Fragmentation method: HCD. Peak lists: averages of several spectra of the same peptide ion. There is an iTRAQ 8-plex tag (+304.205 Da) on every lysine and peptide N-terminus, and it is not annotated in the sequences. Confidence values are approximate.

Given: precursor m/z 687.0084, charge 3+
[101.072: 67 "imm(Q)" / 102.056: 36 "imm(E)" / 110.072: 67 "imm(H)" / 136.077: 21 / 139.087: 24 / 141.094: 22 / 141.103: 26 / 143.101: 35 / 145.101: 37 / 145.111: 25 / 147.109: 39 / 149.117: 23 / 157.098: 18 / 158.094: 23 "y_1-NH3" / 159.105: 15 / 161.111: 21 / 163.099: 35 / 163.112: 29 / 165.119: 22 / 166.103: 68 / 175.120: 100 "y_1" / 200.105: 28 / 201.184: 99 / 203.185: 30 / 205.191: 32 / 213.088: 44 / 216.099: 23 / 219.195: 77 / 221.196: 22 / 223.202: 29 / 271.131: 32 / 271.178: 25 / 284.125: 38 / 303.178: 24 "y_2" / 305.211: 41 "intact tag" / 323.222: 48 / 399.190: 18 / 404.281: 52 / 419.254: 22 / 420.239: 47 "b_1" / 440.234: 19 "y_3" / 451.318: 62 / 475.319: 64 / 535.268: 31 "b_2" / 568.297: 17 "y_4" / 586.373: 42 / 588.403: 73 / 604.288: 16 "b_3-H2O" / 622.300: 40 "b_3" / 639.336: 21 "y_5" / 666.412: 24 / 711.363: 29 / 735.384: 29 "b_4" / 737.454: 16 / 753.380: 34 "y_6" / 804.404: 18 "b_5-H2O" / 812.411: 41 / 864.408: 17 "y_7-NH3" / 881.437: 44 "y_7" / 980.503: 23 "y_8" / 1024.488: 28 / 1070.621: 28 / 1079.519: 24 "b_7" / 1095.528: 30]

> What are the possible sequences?
N[Deamidated]N[Deamidated]SLSQEVQNAQHQR, probability 99%

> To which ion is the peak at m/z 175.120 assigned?
The identity of the m/z 175.120 peak is y_1: the last residue (R), charge 1+.